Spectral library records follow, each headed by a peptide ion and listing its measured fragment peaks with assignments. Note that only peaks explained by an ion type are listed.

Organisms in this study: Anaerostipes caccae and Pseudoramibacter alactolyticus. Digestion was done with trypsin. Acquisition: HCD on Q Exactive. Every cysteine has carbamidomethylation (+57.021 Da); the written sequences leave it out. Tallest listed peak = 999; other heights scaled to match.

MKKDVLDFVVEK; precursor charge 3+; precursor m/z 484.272
102.056: 77 imm. E; 104.053: 626 imm. M; 120.081: 778 imm. F; 129.102: 999 y1-H2O; 130.086: 288 y1-NH3;
147.113: 595 y1; 258.145: 308 y2-H2O; 276.155: 436 y2; 343.200: 70 int. KDV; 346.215: 70 int. FVV;
362.171: 186 int. DFV; 375.224: 491 y3; 474.292: 262 y4; 503.264: 69 b4; 596.336: 72 y10^2;
602.329: 150 b5; 621.362: 280 y5; 660.380: 137 y11^2; 736.388: 458 y6; 830.437: 110 b7;
977.507: 79 b8
Estimated confidence: 99%

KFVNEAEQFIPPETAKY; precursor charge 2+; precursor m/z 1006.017
200.139: 19 int. AK; 244.093: 19 int. NE; 276.169: 26 b2; 310.177: 53 y2; 324.156: 53 int. PPE;
375.241: 27 b3; 425.204: 53 int. PPET; 482.262: 46 y4; 496.241: 70 int. PPETA; 618.325: 35 b5;
624.336: 262 int. PPETAK; 689.362: 67 b6; 708.356: 74 y6; 787.395: 40 y7-H2O; 805.411: 999 y7;
818.395: 79 b7; 918.485: 35 y8; 946.469: 50 b8; 1065.559: 41 y9; 1076.515: 42 b9-NH3;
1093.533: 205 b9; 1206.616: 458 b10; 1322.663: 44 y11
Estimated confidence: 99%